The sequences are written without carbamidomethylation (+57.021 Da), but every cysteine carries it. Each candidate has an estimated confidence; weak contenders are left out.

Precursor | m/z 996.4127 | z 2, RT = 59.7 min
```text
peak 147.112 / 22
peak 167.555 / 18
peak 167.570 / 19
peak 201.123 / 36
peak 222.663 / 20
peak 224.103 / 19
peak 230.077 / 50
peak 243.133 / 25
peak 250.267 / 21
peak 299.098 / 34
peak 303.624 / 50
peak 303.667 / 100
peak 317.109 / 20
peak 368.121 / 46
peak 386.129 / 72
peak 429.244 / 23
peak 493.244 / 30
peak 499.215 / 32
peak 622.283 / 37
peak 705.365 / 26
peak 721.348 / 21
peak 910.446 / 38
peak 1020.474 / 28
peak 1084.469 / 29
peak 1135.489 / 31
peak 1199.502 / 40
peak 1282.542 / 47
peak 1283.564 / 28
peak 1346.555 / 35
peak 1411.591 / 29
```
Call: DNSSLEFDSEM(ox)VEM(ox)AQK (almost certain, 99%)
Modifications: oxidation on M11 and oxidation on M14 | Formula: C80H126N20O35S2 | Precursor mass error: -1.4 ppm | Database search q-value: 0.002 | Taxon: Homo sapiens | Neutral mass: 1990.811 Da
Fragment matches:
147.11  y1
493.24  y4
622.28  y5
721.35  y6
499.22  y8(2+)
1084.47  y9
1199.50  y10
1346.56  y11
230.08  b2
317.11  b3
429.24  y4-CH4SO
1135.49  y10-CH4SO
299.10  b3-H2O
386.13  b4-H2O
201.12  internal-SL
243.13  internal-LE

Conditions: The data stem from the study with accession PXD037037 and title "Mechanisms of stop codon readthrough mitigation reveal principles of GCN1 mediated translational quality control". Species in the dataset: Caenorhabditis elegans and Homo sapiens. The protease used was trypsin. The instrument in this experiment was Q Exactive HF; ions were fragmented by HCD.